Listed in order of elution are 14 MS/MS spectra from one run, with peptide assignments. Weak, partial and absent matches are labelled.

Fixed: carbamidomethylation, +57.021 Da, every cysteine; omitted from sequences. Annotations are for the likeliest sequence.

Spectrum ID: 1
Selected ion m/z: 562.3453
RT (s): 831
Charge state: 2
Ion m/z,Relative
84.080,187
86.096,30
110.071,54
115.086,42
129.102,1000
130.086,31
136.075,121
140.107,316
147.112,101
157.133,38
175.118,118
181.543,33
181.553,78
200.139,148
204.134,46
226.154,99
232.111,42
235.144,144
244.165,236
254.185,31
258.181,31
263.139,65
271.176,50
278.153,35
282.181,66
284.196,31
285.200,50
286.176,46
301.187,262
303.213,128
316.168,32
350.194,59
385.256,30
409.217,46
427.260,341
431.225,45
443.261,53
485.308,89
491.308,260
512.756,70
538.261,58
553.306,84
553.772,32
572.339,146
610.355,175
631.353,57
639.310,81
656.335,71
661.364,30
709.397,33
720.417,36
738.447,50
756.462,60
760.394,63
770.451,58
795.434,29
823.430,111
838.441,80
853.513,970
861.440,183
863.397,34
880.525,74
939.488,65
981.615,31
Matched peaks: 147.112 -> y1 +K | 244.165 -> y2 +P | 485.308 -> y4 +GK(prop) | 572.339 -> y5 +S | 756.462 -> y6 +K(prop) | 853.513 -> y7 +P | 427.260 -> y7++ | 981.615 -> y8 +K | 491.308 -> y8++ | 271.176 -> b3 +AAK | 880.525 -> b8 | 129.102 -> y1-H2O | 130.086 -> y1-NH3 | 226.154 -> y2-H2O | 738.447 -> y6-H2O | 115.086 -> a2 | 610.355 -> internal PK(prop)SGK(prop) | 84.080 -> Imm-K-NH3
Leading candidate: AAKPK(prop)SGK(prop)PK - 90%

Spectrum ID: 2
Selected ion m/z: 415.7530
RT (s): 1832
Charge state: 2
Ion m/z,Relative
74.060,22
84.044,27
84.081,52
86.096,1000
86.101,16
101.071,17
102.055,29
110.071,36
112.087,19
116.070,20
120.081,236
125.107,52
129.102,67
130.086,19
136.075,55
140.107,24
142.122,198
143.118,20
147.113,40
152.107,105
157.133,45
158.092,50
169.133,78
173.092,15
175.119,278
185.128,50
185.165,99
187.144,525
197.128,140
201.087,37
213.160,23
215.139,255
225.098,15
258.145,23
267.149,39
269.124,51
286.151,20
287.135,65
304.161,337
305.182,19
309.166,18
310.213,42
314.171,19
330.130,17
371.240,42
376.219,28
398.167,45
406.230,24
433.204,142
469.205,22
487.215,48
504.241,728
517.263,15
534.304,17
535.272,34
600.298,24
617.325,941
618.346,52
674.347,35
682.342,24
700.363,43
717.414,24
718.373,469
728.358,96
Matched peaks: 147.113 -> y1 +K | 376.219 -> y3 +TQ | 618.346 -> y5 +EL | 717.414 -> y6 +V | 213.160 -> b2 +LV | 129.102 -> y1-H2O | 130.086 -> y1-NH3 | 258.145 -> y2-NH3 | 185.165 -> a2 | 74.060 -> Imm-T | 84.044 -> Imm-E-H2O | 84.081 -> Imm-K-NH3 | 86.096 -> Imm-L/I | 101.071 -> Imm-Q | 102.055 -> Imm-E
Leading candidate: LVELTQK - 45%

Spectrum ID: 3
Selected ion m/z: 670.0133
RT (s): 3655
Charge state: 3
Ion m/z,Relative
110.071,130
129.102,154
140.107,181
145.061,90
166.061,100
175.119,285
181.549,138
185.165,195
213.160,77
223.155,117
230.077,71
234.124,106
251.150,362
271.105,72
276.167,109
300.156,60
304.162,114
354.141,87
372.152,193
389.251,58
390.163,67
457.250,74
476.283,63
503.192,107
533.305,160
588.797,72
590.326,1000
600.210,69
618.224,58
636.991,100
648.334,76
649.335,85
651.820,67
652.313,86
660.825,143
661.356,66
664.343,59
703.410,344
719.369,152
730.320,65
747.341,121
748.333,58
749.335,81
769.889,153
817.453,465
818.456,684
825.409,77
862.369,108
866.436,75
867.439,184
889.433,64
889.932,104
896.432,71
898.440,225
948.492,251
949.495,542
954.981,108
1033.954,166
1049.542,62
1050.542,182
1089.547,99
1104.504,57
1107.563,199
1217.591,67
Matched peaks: 175.119 -> y1 +R | 304.162 -> y2 +E | 747.341 -> y5 +QWE | 862.369 -> y6 +D | 1104.504 -> y8 +NK | 1217.591 -> y9 +L | 769.889 -> y11++ +HK(prop) | 898.440 -> y13++ +EQ | 954.981 -> y14++ +L | 636.991 -> y14+++ | 213.160 -> b2 +VL | 730.320 -> y5-NH3 | 825.409 -> y12-NH3++ | 889.433 -> y13-H2O++ | 889.932 -> y13-NH3++ | 185.165 -> a2 | 664.343 -> parent-NH3+++ | 110.071 -> Imm-H
Leading candidate: VLEQHK(prop)LNKDQWEER - 85%

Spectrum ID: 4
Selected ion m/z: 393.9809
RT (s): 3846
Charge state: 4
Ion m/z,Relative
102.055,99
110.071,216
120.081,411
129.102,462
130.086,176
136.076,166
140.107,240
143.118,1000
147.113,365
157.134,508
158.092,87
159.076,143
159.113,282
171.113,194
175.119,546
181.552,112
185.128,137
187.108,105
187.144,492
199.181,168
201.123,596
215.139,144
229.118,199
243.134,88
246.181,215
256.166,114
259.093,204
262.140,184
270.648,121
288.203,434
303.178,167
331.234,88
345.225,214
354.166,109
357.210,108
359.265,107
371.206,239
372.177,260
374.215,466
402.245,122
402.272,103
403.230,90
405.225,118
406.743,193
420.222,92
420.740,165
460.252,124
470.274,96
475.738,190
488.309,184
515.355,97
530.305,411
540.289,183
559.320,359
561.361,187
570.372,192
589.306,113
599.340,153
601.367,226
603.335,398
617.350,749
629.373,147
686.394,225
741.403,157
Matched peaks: 175.119 -> y1 +R | 303.178 -> y2 +Q | 374.215 -> y3 +A | 420.222 -> b4 | 741.403 -> b6 +K(prop)H | 371.206 -> b6++ | 420.740 -> b7++ +V | 470.274 -> b8++ +V | 158.092 -> y1-NH3 | 460.252 -> internal FIAQ | 110.071 -> Imm-H | 120.081 -> Imm-F
Leading candidate: KFSGK(prop)HVVFIAQR - 80%; K(prop)FSGKHVVFIAQR - 5%

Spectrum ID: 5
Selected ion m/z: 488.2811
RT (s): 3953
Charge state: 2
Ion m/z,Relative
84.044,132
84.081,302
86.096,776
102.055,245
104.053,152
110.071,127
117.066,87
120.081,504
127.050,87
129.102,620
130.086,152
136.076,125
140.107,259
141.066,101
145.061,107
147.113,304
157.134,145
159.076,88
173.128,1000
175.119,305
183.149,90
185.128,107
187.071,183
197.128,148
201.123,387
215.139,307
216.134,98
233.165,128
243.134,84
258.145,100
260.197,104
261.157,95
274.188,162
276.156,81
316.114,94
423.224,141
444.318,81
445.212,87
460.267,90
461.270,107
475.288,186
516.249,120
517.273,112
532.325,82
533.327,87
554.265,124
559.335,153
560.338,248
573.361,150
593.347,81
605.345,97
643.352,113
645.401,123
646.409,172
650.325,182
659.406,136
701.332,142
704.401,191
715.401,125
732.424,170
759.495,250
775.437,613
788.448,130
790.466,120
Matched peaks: 147.113 -> y1 +K | 260.197 -> y2 +I | 444.318 -> y3 +K(prop) | 573.361 -> y4 +E | 704.401 -> y5 +M | 775.437 -> y6 +A | 201.123 -> b2 +SL | 129.102 -> y1-H2O | 130.086 -> y1-NH3 | 173.128 -> a2 | 445.212 -> internal MEK(prop) | 516.249 -> internal AMEK(prop) | 84.044 -> Imm-E-H2O | 84.081 -> Imm-K-NH3 | 86.096 -> Imm-L/I | 102.055 -> Imm-E | 104.053 -> Imm-M
Leading candidate: SLAMEK(prop)IK - 90%

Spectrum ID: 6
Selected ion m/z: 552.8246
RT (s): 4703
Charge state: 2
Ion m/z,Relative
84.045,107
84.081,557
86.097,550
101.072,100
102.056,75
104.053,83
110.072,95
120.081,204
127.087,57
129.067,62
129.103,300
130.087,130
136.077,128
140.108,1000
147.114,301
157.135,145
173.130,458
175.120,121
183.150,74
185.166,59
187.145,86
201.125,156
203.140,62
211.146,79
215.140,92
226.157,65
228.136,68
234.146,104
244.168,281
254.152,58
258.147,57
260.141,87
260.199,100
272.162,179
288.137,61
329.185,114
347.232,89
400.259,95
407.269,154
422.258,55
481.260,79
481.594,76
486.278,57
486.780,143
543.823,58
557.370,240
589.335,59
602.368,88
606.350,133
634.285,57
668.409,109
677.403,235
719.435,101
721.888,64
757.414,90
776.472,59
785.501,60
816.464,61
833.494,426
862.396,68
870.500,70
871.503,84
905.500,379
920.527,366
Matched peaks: 147.114 -> y1 +K | 260.199 -> y2 +I | 407.269 -> y3 +F | 677.403 -> y6 +GNV | 776.472 -> y7 +V | 833.494 -> y8 +G | 920.527 -> y9 +S | 272.162 -> b2 +K(prop)S | 329.185 -> b3 +G | 129.103 -> y1-H2O | 130.087 -> y1-NH3 | 816.464 -> y8-NH3 | 254.152 -> b2-H2O | 157.135 -> a1 | 244.168 -> a2 | 543.823 -> parent-H2O++ | 84.081 -> Imm-K-NH3 | 86.097 -> Imm-L/I | 120.081 -> Imm-F
Leading candidate: K(prop)SGVGNVFIK - 90%

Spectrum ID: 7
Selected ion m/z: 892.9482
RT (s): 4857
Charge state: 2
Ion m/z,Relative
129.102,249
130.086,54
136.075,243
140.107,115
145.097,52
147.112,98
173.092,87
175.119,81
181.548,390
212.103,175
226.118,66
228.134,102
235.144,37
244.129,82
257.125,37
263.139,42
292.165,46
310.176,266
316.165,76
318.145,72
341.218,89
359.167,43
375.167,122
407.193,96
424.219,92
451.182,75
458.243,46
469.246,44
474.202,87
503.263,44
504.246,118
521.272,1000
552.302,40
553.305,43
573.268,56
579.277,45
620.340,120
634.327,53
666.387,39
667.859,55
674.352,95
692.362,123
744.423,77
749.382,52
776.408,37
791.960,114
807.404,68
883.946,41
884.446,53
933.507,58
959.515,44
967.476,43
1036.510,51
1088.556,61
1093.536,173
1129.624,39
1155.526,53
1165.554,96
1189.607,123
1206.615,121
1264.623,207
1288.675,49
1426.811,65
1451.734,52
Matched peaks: 147.112 -> y1 +K | 310.176 -> y2 +Y | 424.219 -> y3 +N | 521.272 -> y4 +P | 620.340 -> y5 +V | 749.382 -> y6 +E | 933.507 -> y7 +K(prop) | 1093.536 -> y8 +C | 1206.615 -> y9 +L | 667.859 -> y10++ +K | 173.092 -> b2 +AT | 451.182 -> b4 +YD | 579.277 -> b5 +K | 692.362 -> b6 +L | 1036.510 -> b8 +CK(prop) | 1165.554 -> b9 +E | 1264.623 -> b10 +V | 129.102 -> y1-H2O | 130.086 -> y1-NH3 | 292.165 -> y2-H2O | 407.193 -> y3-NH3 | 503.263 -> y4-H2O | 504.246 -> y4-NH3 | 318.145 -> b3-H2O | 674.352 -> b6-H2O | 145.097 -> a2 | 883.946 -> parent-H2O++ | 212.103 -> internal PN | 244.129 -> internal DK | 375.167 -> internal PNY | 458.243 -> internal LCK(prop) | 474.202 -> internal CK(prop)E | 573.268 -> internal CK(prop)EV | 136.075 -> Imm-Y | 884.446 -> parent-H2O++ M+1
Leading candidate: ATYDKLCK(prop)EVPNYK - 90%

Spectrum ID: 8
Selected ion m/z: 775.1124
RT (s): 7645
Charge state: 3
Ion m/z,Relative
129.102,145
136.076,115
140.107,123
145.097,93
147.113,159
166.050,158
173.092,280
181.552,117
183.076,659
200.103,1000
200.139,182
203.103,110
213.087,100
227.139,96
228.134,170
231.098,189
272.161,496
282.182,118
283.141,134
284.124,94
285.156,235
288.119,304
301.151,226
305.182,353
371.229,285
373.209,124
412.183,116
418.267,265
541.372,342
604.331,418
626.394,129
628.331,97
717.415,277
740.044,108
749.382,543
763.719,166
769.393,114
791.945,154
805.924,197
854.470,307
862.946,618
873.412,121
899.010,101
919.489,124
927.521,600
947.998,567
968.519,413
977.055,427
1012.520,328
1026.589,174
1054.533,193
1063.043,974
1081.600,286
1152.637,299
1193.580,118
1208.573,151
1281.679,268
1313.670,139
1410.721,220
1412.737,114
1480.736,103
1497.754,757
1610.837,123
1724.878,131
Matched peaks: 147.113 -> y1 +K | 541.372 -> y4 +PK(prop)L | 626.394 -> y10++ | 791.945 -> y13++ +TDD | 899.010 -> y15++ +TI | 927.521 -> y16++ +G | 977.055 -> y17++ +V | 1026.589 -> y18++ +V | 173.092 -> b2 +TA | 272.161 -> b3 +V | 371.229 -> b4 +V | 129.102 -> y1-H2O | 1054.533 -> b11-H2O | 145.097 -> a2 | 373.209 -> internal GTIT
Leading candidate: TAVVVGTITDDVRVQEVPK(prop)LK - 35%

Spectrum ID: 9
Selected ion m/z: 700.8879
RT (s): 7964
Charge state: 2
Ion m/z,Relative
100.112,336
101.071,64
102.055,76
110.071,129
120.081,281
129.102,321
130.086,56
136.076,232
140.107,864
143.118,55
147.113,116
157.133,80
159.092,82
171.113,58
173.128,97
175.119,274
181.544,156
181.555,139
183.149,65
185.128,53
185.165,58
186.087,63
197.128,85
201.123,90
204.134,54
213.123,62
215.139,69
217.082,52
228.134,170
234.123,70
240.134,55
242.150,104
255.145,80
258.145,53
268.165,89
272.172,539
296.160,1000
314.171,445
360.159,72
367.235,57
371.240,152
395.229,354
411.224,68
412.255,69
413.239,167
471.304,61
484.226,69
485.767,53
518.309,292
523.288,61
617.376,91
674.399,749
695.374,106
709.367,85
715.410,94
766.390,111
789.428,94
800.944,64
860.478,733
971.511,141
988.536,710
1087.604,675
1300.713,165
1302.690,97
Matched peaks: 175.119 -> y1 +R | 272.172 -> y2 +P | 371.240 -> y3 +V | 518.309 -> y4 +F | 617.376 -> y5 +V | 674.399 -> y6 +G | 860.478 -> y7 +W | 988.536 -> y8 +Q | 1087.604 -> y9 +V | 314.171 -> b2 +EK(prop) | 413.239 -> b3 +V | 255.145 -> y2-NH3 | 971.511 -> y8-NH3 | 296.160 -> b2-H2O | 395.229 -> b3-H2O | 523.288 -> b4-H2O | 709.367 -> b5-H2O | 766.390 -> b6-H2O | 102.055 -> a1 | 197.128 -> internal VP | 228.134 -> internal VQ | 412.255 -> internal K(prop)VQ | 101.071 -> Imm-Q | 120.081 -> Imm-F | 159.092 -> Imm-W
Leading candidate: EK(prop)VQWGVFVPR - 90%

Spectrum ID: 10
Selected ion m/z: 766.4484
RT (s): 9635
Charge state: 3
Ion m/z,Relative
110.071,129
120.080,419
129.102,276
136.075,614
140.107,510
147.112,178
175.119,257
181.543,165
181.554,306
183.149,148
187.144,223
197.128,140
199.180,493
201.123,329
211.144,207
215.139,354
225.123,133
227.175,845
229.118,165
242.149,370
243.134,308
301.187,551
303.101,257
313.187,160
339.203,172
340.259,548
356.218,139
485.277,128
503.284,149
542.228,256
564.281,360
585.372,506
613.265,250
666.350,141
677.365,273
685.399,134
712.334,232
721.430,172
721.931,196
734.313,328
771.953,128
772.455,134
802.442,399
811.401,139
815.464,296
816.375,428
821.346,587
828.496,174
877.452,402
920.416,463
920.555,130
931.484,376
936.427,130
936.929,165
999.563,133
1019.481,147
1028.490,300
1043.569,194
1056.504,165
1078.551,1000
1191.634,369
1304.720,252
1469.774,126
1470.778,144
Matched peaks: 175.119 -> y1 +R | 877.452 -> y8 | 721.430 -> y13++ | 771.953 -> y14++ +T | 828.496 -> y15++ +L | 920.555 -> y16++ +K(prop) | 229.118 -> b2 +EV | 201.123 -> a2 | 120.080 -> Imm-F | 721.931 -> y13++ M+1 | 772.455 -> y14++ M+1
Leading candidate: EVEVK(prop)LTPLILKPFGNSISR at M+1 - 40%

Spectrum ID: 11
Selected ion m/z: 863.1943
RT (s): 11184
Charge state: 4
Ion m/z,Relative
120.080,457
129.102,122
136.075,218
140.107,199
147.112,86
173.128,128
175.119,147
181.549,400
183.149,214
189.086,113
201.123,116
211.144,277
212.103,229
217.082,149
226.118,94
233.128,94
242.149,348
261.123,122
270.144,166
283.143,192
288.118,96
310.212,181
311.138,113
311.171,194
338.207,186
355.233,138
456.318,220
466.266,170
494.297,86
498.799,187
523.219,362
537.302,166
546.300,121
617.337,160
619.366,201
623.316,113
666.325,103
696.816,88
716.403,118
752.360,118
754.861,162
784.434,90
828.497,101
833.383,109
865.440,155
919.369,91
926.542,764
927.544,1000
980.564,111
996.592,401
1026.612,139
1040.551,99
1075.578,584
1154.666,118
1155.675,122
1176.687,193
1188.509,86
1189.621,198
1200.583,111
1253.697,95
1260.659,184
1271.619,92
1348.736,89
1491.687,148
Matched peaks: 147.112 -> y1 +K | 456.318 -> y4 +PLV | 828.497 -> y8 | 996.592 -> y10 +PA | 498.799 -> y10++ | 283.143 -> b3 +QGP | 754.861 -> b14++ | 129.102 -> y1-H2O | 696.816 -> b13-NH3++ | 1491.687 -> b14-NH3 | 120.080 -> Imm-F | 136.075 -> Imm-Y
Leading candidate: QGPPHIN(deam)HDDPSLVPNVPYFDLPAGLMAPLVK - 45%

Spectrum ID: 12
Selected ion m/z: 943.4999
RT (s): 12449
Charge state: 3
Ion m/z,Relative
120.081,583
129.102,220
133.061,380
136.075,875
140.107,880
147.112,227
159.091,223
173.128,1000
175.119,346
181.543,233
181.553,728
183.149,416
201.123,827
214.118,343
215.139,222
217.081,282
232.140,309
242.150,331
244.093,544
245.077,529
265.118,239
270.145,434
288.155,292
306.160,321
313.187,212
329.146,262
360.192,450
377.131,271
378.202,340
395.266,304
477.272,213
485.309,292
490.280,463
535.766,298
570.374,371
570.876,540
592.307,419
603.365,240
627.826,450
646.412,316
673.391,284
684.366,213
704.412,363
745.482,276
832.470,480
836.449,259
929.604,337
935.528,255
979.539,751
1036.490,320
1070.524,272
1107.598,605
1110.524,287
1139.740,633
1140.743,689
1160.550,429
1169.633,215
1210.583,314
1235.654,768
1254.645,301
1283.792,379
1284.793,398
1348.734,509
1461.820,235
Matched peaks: 133.061 -> y1 +N | 377.131 -> y3 +DE | 378.202 -> b3 +LYT | 244.093 -> y2-H2O | 245.077 -> y2-NH3 | 360.192 -> b3-H2O | 673.391 -> b6-H2O | 836.449 -> b7-H2O | 935.528 -> b8-H2O | 120.081 -> Imm-F | 136.075 -> Imm-Y
Leading candidate: LYTLVTYVPVTTFK(prop)NLQTVNVDEN at M+1 - 40%

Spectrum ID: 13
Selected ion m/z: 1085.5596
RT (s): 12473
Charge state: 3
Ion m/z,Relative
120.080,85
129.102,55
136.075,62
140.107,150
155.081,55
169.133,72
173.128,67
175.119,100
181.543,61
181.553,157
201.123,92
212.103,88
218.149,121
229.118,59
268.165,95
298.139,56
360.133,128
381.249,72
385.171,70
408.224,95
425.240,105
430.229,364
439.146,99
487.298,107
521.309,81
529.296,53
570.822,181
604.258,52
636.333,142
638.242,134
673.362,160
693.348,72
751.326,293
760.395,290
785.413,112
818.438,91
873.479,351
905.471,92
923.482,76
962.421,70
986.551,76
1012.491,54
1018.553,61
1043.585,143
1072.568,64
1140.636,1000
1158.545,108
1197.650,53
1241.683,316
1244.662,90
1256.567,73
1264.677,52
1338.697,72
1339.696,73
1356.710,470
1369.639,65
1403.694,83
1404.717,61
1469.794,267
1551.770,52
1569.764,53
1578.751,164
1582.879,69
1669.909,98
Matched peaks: 218.149 -> y2 +AK | 430.229 -> y4 +PD | 529.296 -> y5 +V | 785.413 -> y8 +GAQ | 1072.568 -> y11 +SSL | 1356.710 -> y26++ | 1403.694 -> b13 | 129.102 -> y1-H2O | 201.123 -> y2-NH3 | 693.348 -> b13-H2O++ | 1404.717 -> b27-NH3++ | 120.080 -> Imm-F | 136.075 -> Imm-Y
Leading candidate: ASLDRPFTN(deam)LESAFYSIVGLSSLGAQVPDAK - 45%; ASLDRPFTNLESAFYSIVGLSSLGAQVPDAK at M+1 - 5%

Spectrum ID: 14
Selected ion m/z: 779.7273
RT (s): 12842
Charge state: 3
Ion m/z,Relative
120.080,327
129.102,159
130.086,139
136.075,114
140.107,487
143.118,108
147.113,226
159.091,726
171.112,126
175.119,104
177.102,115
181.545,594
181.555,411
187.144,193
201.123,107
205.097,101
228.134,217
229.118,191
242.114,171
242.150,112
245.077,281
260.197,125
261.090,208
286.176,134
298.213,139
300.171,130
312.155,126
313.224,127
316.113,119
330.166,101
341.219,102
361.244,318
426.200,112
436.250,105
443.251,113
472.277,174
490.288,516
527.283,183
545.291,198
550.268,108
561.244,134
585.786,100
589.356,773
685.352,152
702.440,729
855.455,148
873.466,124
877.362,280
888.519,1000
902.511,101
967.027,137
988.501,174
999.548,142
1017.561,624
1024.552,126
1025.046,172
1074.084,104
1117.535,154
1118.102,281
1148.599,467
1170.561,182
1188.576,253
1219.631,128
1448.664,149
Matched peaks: 147.113 -> y1 +K | 260.197 -> y2 +L | 361.244 -> y3 +T | 490.288 -> y4 +E | 589.356 -> y5 +V | 702.440 -> y6 +L | 888.519 -> y7 +W | 1017.561 -> y8 +E | 1148.599 -> y9 +M | 1219.631 -> y10 +A | 545.291 -> b5 | 873.466 -> b9 | 988.501 -> b10 +D | 1117.535 -> b11 +E | 1188.576 -> b12 +A | 1448.664 -> b14 +ME | 129.102 -> y1-H2O | 130.086 -> y1-NH3 | 472.277 -> y4-H2O | 286.176 -> y5-H2O++ | 436.250 -> y7-NH3++ | 999.548 -> y8-H2O | 242.114 -> b3-H2O | 527.283 -> b5-H2O | 685.352 -> b7-H2O | 855.455 -> b9-H2O | 550.268 -> b11-H2O++ | 1170.561 -> b12-H2O | 585.786 -> b12-H2O++ | 143.118 -> internal GL-CO | 171.112 -> internal GL | 201.123 -> internal LD-CO | 229.118 -> internal LD | 242.150 -> internal K(prop)G | 245.077 -> internal DE | 261.090 -> internal ME | 300.171 -> internal WL | 312.155 -> internal VET-H2O | 316.113 -> internal DEA | 330.166 -> internal VET | 443.251 -> internal LVET | 159.091 -> Imm-W
Leading candidate: TSATK(prop)GTGLDEAMEWLVETLK at M+1 - 90%

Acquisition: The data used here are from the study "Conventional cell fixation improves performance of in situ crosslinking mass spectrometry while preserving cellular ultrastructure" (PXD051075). Species listed for the study: Escherichia coli and Homo sapiens. The study tests whether pre-fixing cells with 4% formaldehyde, optionally followed by Triton X-100 permeabilization, preserves cell structure and improves in situ protein labeling and crosslinking for crosslinking mass spectrometry. These runs are monovalent NHS-ester labeling experiments in A549 lung carcinoma cells, comparing live cells with formaldehyde-fixed and fixed plus permeabilized cells, to measure the percent of the proteome labeled. Conditions of this sample: strain: A549; material: cells; treatment: 4% formaldehyde fixation; dose: 1 mM labeling reagent; time: 30 min labeling; medium: Ham's F-12K with 10% FBS. Digestion enzyme: trypsin. Recorded with HCD fragmentation (instrument: Orbitrap Eclipse).